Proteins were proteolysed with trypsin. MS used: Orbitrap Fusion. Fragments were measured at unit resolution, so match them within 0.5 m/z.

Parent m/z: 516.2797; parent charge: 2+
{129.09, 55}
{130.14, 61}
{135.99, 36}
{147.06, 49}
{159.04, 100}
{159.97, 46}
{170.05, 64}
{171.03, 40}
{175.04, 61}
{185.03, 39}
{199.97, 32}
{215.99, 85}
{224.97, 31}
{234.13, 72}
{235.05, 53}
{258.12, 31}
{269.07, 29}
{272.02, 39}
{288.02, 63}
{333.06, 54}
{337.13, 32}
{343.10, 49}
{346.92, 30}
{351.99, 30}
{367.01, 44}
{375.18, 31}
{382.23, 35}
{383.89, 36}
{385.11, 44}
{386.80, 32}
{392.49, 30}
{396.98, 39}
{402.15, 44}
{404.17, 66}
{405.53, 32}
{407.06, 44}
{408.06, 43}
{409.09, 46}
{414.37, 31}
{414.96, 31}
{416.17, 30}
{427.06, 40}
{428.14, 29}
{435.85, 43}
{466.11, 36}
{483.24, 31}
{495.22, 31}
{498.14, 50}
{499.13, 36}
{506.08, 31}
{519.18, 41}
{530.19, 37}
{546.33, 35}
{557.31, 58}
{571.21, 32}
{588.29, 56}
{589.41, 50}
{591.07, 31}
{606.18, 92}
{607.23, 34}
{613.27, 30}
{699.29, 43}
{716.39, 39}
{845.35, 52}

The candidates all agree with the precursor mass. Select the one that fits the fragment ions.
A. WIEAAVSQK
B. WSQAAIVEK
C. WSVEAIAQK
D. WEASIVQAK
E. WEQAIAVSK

Candidate E. Match counts for b and y ions: 4 for A, 4 for B, 3 for C, 4 for D and 8 for E.

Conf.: 99%
Ion assignments:
mz,ion
147.06,y1
234.13,y2
333.06,y3
404.17,y4
588.29,y6
716.39,y7
845.35,y8
699.29,b6
427.06,b3-NH3
288.02,a2